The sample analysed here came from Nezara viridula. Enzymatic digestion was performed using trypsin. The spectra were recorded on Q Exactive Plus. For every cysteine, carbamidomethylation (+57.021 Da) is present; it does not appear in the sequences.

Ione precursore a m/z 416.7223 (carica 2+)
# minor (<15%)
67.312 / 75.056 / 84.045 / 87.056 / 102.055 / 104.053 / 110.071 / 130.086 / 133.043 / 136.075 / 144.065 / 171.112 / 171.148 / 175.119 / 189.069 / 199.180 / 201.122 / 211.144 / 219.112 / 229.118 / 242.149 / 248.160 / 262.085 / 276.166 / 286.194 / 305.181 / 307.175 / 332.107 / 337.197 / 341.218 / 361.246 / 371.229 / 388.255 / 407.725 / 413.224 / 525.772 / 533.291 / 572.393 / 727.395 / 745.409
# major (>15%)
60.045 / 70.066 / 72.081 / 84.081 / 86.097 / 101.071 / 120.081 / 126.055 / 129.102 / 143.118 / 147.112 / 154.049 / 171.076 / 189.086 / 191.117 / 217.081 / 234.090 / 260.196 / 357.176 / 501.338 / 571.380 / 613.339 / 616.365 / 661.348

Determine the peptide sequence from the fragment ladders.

The precursor has m/z 416.7223 and charge 2+, which gives a neutral mass of 831.430 Da.

y series | from C-terminus | start H2O + H+ (19.018):
y1 147.112: +128.094 = K
y2 260.196: +113.084 = L/I
y3 388.255: +128.059 = Q
y4 501.338: +113.083 = L/I
y5 616.365: +115.027 = D
y6 745.409: +129.044 = E
Between the last y ion and the whole peptide (MH+): 87.03 = S

b series, read from the N-terminus, starting from a proton (1.007):
b2 217.081: +216.074 = a gap that fits D + T, or E + S (order open)
b3 332.107: +115.026 = D

The peptide matched here is SEDLQIK; its mass is calculated as 831.434 Da. The masses do not tell L from I, so that choice is not read from the ladders.

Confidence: near certain
Fragment ions:
y1	147.112
y2	260.196
y3	388.255
y4	501.338
y5	616.365
y6	745.409
b2	217.081
b3	332.107
y1-H2O	129.102
y1-NH3	130.086
y3-NH3	371.229
y6-H2O	727.395
a1	60.045
a2	189.086
int DL-CO	201.122
int DL	229.118
int LQ	242.149
int DLQ	357.176
Imm-E-H2O	84.045
Imm-K-NH3	84.081
Imm-L/I	86.097
Imm-Q	101.071
Imm-E	102.055